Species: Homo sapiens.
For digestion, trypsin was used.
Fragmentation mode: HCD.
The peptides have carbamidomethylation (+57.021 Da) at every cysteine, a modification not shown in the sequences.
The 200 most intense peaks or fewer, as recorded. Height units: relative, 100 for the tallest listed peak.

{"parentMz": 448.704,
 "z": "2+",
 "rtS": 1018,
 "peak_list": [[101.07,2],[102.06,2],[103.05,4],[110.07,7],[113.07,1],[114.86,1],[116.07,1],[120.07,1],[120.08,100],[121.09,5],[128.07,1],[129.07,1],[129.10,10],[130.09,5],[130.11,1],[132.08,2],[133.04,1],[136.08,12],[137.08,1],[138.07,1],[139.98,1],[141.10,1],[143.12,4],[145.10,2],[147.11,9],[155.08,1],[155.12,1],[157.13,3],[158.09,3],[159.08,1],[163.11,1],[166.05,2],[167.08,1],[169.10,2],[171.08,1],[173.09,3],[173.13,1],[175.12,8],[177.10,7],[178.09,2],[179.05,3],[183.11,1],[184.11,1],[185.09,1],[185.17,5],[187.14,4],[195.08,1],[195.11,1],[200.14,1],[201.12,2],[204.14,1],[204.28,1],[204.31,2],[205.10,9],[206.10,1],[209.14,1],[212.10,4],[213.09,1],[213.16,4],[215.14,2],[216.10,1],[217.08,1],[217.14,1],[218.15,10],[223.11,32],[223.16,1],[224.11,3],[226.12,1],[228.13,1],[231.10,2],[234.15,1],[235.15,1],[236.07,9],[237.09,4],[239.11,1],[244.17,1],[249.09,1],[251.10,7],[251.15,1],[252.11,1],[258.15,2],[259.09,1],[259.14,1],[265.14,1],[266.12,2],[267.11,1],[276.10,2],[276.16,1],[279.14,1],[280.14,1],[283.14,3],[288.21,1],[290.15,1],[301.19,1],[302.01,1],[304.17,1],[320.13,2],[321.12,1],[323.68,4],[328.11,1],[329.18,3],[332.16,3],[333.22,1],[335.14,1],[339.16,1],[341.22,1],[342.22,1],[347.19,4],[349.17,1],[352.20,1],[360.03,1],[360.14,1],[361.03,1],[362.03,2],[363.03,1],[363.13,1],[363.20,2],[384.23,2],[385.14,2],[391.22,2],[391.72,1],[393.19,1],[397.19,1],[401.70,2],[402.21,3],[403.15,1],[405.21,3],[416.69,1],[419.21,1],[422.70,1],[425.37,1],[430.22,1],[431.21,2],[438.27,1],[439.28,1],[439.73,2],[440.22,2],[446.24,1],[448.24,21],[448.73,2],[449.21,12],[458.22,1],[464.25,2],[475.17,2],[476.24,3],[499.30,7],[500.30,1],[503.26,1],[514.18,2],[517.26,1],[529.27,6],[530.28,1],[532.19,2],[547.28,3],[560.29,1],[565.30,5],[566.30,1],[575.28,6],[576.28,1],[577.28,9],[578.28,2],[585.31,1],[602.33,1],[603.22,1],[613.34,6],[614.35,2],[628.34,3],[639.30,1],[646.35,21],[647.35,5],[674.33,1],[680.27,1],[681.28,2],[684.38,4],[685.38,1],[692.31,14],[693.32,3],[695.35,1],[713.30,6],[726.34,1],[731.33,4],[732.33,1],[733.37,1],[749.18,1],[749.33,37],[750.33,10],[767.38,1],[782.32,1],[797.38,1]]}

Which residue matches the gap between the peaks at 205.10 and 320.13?
The residue matching the gap of 115.03 is aspartate (D), residue mass 115.03.

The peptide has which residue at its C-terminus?
K = lysine.

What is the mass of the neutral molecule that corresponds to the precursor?
A neutral mass of 895.393 Da follows from (m/z − 1.00728) × 2.

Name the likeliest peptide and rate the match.
FGDTEEAK
Reliability: high, 99%
Not ruled out: none

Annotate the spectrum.
102.06 [imm. E], 120.08 [imm. F], 121.09 [imm. F 13C], 129.10 [y1-18], 130.09 [y1-17], 130.11 [y1-18 13C], 147.11 [y1], 177.10 [a2], 200.14 [y2-18], 201.12 [y2-17], 205.10 [b2], 206.10 [b2 13C], 213.09 [int. TE-18], 217.08 [int. DT], 218.15 [y2], 231.10 [int. TE], 259.09 [int. EE], 280.14 [y5-18^2], 320.13 [b3], 329.18 [y3-18], 347.19 [y3], 360.14 [int. TEE], 403.15 [int. GDTE], 458.22 [y4-18], 475.17 [int. DTEE], 476.24 [y4], 577.28 [y5], 578.28 [y5 13C], 692.31 [y6], 693.32 [y6 13C], 731.33 [y7-18], 732.33 [y7-18 13C], 749.33 [y7], 750.33 [y7 13C]

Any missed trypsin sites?
None present.

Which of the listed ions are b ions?
b2 and b3.

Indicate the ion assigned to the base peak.
m/z 120.08 is labelled imm. F, which refers to the immonium ion of phenylalanine.